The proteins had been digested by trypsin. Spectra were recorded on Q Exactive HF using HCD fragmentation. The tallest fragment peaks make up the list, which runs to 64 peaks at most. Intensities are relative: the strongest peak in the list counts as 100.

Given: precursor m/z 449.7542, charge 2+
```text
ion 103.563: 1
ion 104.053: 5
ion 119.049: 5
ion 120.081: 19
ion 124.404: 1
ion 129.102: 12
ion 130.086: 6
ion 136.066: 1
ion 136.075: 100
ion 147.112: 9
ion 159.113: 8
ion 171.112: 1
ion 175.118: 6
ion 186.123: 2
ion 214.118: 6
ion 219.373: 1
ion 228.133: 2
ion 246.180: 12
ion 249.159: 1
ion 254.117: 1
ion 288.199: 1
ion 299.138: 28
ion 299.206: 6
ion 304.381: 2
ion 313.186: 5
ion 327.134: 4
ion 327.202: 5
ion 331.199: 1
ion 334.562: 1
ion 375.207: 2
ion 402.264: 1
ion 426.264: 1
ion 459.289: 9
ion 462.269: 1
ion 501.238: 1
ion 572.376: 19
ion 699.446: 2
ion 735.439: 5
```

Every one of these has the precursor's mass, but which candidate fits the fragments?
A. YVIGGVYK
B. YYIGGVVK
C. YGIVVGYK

YYIGGVVK, choice B.

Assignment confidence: 99%
Peak assignments:
129.102 → y1-H2O
130.086 → y1-NH3
136.075 → immonium Y
147.112 → y1
171.112 → internal IG
214.118 → internal GGV
228.133 → internal IGG
246.180 → y2
299.138 → a2
313.186 → internal GGVV
327.134 → b2
327.202 → internal IGGV
402.264 → y4
459.289 → y5
572.376 → y6
735.439 → y7